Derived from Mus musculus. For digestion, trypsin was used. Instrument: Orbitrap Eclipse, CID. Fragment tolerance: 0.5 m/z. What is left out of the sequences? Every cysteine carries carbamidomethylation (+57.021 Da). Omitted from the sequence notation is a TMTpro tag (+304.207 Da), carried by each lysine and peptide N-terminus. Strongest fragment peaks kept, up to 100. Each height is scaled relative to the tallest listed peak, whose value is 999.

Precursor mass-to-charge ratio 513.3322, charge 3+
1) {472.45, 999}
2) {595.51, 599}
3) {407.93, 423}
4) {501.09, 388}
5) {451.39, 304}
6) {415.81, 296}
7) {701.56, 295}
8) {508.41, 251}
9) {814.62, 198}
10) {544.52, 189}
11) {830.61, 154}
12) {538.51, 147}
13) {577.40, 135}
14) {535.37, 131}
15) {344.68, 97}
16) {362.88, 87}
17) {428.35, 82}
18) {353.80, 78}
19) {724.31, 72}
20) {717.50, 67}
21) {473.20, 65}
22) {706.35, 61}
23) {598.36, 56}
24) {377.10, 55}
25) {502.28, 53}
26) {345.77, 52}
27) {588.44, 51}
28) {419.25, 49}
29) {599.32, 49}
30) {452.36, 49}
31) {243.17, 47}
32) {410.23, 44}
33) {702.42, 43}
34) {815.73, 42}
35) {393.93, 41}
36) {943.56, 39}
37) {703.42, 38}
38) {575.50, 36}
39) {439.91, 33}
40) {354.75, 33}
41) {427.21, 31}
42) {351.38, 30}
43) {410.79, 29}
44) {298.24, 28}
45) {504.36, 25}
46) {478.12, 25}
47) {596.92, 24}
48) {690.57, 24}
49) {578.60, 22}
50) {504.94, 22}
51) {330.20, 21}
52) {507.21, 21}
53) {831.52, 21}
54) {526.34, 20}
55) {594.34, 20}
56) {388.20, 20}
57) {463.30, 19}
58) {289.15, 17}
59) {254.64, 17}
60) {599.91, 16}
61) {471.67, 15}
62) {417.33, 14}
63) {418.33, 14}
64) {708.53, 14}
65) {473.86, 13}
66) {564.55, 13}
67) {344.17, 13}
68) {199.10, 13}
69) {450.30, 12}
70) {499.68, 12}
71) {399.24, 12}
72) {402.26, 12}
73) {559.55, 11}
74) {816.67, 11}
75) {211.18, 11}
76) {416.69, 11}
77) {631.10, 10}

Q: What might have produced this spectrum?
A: ILGLIESGK
Confidence in the match: confident, 99%

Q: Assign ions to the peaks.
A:
| m/z | ion |
|---|---|
| 298.24 | y_3^2 |
| 351.38 | b_4^2 |
| 362.88 | y_4^2 |
| 407.93 | b_5^2 |
| 419.25 | y_5^2 |
| 451.39 | y_1 |
| 452.36 | y_1+i |
| 472.45 | b_6^2 |
| 504.36 | y_7^2 |
| 508.41 | y_2 |
| 535.37 | b_8-H2O^2 |
| 544.52 | b_8^2 |
| 577.40 | y_3-H2O |
| 578.60 | y_3-H2O+i |
| 588.44 | b_3 |
| 595.51 | y_3 |
| 701.56 | b_4 |
| 702.42 | b_4+i |
| 814.62 | b_5 |
| 815.73 | b_5+i |

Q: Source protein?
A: Aldehyde dehydrogenase, cytosolic 1 (Aldh1a7, O35945), residues 354 to 362.

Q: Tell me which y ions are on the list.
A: y1, y2, y3, y4, y5 and y7.

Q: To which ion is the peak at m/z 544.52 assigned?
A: The peak at m/z 544.52 is b_8^2: the first 8 residues (ILGLIESG), charge 2+.

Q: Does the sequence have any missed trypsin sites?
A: No missed sites.